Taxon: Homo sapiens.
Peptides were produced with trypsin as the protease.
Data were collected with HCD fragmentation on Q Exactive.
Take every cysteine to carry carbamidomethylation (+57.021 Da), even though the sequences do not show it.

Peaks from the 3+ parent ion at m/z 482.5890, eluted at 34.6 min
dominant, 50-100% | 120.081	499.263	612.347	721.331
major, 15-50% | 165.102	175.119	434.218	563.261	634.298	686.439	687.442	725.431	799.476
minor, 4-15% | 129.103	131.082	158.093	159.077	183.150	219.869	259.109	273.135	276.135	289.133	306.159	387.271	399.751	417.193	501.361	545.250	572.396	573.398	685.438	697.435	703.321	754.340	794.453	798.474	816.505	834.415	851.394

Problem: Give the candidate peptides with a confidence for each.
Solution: RQVDLLSAEQMR
Certainty: almost certain

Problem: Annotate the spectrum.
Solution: {"175.12": "y1", "306.16": "y2", "434.22": "y3", "563.26": "y4", "634.30": "y5", "721.33": "y6", "834.42": "y7", "499.26": "b4", "612.35": "b5", "725.43": "b6", "158.09": "y1-NH3", "289.13": "y2-NH3", "417.19": "y3-NH3", "545.25": "y4-H2O", "703.32": "y6-H2O", "794.45": "b7-H2O", "697.44": "a6", "131.08": "internal SA-CO", "159.08": "internal SA"}